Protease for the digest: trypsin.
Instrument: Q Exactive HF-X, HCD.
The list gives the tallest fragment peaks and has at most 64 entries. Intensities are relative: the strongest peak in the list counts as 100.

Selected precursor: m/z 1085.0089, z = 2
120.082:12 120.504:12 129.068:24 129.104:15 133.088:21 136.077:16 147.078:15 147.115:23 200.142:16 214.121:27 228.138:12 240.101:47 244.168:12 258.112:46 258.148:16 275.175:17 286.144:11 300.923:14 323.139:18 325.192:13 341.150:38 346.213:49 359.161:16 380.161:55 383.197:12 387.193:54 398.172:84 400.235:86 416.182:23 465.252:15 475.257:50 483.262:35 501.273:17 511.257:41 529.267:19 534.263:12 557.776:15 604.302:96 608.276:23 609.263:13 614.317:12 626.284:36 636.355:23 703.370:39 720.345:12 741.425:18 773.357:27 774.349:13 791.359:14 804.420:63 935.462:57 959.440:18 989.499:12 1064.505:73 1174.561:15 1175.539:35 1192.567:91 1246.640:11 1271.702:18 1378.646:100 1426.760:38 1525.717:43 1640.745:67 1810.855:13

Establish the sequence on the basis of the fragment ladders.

Neutral precursor mass: 2168.003 Da, from m/z 1085.0089 at charge 2+.

y ions: C-terminus first, starting mass water plus a proton (19.018):
y1 147.115: +128.097 = K
y2 275.175: +128.060 = Q
y3 346.213: +71.038 = A
y4 475.257: +129.044 = E
y5 604.302: +129.045 = E
y6 703.370: +99.068 = V
y7 804.420: +101.050 = T
y8 935.462: +131.042 = M
y9 1064.505: +129.043 = E
y10 1192.567: +128.062 = Q
y11 1378.646: +186.079 = W
y12 1525.717: +147.071 = F
y13 1640.745: +115.028 = D
y15 1810.855: +170.110 = possibly A + V, or G + L/I
Gap from the last y ion to MH+: 358.16 = a gap that this step does not resolve

With a proton (1.007) as the starting point, the b ladder from the N-terminus reads:
b2 258.112: +257.105 = possibly A + W, or E + Q
b3 359.161: +101.049 = T
b4 416.182: +57.021 = G
b5 529.267: +113.085 = L/I
b7 791.359: +262.092 = possibly D + F, or M + M

From these steps alone: (257.105 Da)TGLDFWQEMTVEEAQK. L = Leu or Ile.

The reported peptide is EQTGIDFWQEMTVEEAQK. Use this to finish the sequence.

Gap 257.105 -> EQ (257.101)
Calculated mass 2167.973 Da; observed 2168.003 Da.

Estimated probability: 0.99
Annotation: Imm-F (120.08); y1-H2O+ (129.10); y1+ (147.12); b2-H2O+ (240.10); b2+ (258.11); y2-NH3+ (258.15); y2+ (275.18); internal GID (286.14); b3-H2O+ (341.15); y3+ (346.21); b3+ (359.16); internal TGID (387.19); b4-H2O+ (398.17); b4+ (416.18); y4+ (475.26); a5+ (501.27); b5-H2O+ (511.26); b5+ (529.27); y5+ (604.30); b6-H2O+ (626.28); y6+ (703.37); b7-H2O+ (773.36); b7+ (791.36); y7+ (804.42); y8+ (935.46); b8-H2O+ (959.44); y9+ (1064.51); y10-H2O+ (1174.56); y10-NH3+ (1175.54); y10+ (1192.57); y11+ (1378.65); y12+ (1525.72); y13+ (1640.75); y15+ (1810.86)